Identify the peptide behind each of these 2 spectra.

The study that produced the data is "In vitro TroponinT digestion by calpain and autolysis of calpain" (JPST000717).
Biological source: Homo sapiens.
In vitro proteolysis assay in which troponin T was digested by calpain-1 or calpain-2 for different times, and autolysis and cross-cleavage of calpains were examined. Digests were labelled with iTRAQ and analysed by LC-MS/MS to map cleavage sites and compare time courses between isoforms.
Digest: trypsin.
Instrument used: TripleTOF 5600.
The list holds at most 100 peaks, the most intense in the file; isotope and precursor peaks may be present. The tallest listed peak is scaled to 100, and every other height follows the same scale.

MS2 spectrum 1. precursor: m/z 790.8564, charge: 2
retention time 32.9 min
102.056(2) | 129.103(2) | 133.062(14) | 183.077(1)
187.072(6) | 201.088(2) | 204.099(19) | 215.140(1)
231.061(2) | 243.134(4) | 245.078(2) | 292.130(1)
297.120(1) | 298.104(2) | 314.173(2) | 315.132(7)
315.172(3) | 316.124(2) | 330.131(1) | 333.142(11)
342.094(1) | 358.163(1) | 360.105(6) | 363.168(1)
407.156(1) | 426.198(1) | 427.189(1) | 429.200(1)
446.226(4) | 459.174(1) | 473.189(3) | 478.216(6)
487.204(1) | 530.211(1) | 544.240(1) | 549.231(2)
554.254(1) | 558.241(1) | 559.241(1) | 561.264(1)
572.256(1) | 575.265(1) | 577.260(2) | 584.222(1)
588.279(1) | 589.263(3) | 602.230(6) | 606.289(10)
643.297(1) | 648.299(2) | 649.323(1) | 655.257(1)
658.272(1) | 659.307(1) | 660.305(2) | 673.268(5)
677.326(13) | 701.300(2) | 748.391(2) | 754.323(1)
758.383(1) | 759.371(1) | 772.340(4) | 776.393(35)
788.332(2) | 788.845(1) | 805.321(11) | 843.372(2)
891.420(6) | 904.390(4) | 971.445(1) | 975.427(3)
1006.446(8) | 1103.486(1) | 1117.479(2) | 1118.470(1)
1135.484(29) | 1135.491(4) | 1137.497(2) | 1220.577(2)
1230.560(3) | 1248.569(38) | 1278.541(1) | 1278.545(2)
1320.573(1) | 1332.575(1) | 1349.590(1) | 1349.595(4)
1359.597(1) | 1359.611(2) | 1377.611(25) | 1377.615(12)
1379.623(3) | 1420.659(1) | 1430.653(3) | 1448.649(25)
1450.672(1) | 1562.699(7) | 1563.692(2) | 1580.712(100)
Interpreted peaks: 133.062 y(1) +N, 204.099 y(2) +A, 333.142 y(3) +E, 446.226 y(4) +I, 575.265 y(5) +E, 805.321 y(7) +DD, 904.390 y(8) +V, 975.427 y(9) +A, 1103.486 y(10) +Q, 606.289 b(5), 677.326 b(6) +A, 776.393 b(7) +V, 891.420 b(8) +D, 1006.446 b(9) +D, 1135.491 b(10) +E, 1248.569 b(11) +I, 1377.615 b(12) +E, 1448.649 b(13) +A, 187.072 y(2)-NH3, 315.132 y(3)-H2O, 429.200 y(4)-NH3, 558.241 y(5)-NH3, 673.268 y(6)-NH3, 588.279 b(5)-H2O, 589.263 b(5)-NH3, 660.305 b(6)-NH3, 758.383 b(7)-H2O, 759.371 b(7)-NH3, 1117.479 b(10)-H2O, 559.241 b(10)-H2O^2, 1230.560 b(11)-H2O, 1359.611 b(12)-H2O, 1430.653 b(13)-H2O, 1220.577 a(11), 1420.659 a(13), 1580.712 prec, 183.077 int. EA-H2O, 201.088 int. EA, 215.140 int. EI-CO, 231.061 int. DD, 243.134 int. EI, 245.078 int. DE, 292.130 int. YQ, 314.173 int. IEA, 330.131 int. VDD, 342.094 int. DDE-H2O, 358.163 int. DEI, 360.105 int. DDE, 363.168 int. YQA, 407.156 int. DYQ, 459.174 int. VDDE, 473.189 int. DDEI, 487.204 int. DEIE, 102.056 immonium E
Putative peptide: KADYQAVDDEIEAN
Probability: 99%
Modifications: none; Precursor mass error: -1.2 ppm; Protein match: Calpain-2 catalytic subunit (CAPN2, P17655); Location: 506-519; Precursor neutral mass: 1579.698 Da

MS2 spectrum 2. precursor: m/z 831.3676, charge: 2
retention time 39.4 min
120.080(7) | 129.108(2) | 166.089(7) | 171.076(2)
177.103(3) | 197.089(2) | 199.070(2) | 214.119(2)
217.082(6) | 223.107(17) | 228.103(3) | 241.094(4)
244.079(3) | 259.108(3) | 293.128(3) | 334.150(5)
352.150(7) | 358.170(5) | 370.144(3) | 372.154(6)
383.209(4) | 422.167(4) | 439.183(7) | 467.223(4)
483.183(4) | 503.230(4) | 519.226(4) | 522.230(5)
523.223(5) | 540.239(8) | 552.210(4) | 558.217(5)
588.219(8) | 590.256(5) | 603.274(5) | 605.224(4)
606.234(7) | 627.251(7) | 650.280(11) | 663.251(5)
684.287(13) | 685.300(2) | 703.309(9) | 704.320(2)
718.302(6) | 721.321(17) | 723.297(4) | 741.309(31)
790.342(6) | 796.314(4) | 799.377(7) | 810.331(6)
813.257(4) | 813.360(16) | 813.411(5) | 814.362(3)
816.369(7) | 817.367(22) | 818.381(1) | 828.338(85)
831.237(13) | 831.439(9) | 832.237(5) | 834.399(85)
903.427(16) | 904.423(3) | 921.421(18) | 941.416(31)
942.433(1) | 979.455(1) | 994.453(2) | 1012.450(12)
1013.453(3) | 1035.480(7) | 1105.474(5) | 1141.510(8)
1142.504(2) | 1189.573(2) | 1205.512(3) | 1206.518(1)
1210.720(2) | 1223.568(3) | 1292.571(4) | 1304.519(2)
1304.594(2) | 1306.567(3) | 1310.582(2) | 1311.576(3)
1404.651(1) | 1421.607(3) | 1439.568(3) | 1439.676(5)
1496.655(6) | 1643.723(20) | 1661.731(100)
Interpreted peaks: 166.089 y(1) +F, 223.107 y(2) +G, 352.150 y(3) +E, 439.183 y(4) +S, 540.239 y(5) +T, 627.251 y(6) +S, 684.287 y(7) +G, 741.309 y(8) +G, 828.338 y(9) +S, 941.416 y(10) +L, 1012.450 y(11) +A, 1141.510 y(12) +E, 214.119 b(2) +VN, 358.170 b(4) +GS, 650.280 b(6) +YE, 721.321 b(7) +A, 834.399 b(8) +L, 921.421 b(9) +S, 1035.480 b(11) +GG, 1223.568 b(13) +ST, 1310.582 b(14) +S, 1496.655 b(16) +EG, 522.230 y(5)-H2O, 723.297 y(8)-H2O, 810.331 y(9)-H2O, 994.453 y(11)-H2O, 197.089 b(2)-NH3, 503.230 b(5)-H2O, 703.309 b(7)-H2O, 817.367 b(8)-NH3, 903.427 b(9)-H2O, 1105.474 b(12)-NH3, 1292.571 b(14)-H2O, 1421.607 b(15)-H2O, 1661.731 prec, 199.070 int. SE-H2O, 217.082 int. SE, 422.167 int. NGSY, 120.080 immonium F, 904.423 b(9)-H2O iso1, 1013.453 y(11) iso1, 1142.504 y(12) iso1
Putative peptide: VNGSYEALSGGSTSEGF
Probability: 99%
Modifications: none; Precursor mass error: -0.6 ppm; Protein match: Calpain-1 catalytic subunit (CAPN1, P07384); Location: 198-214; Precursor neutral mass: 1660.721 Da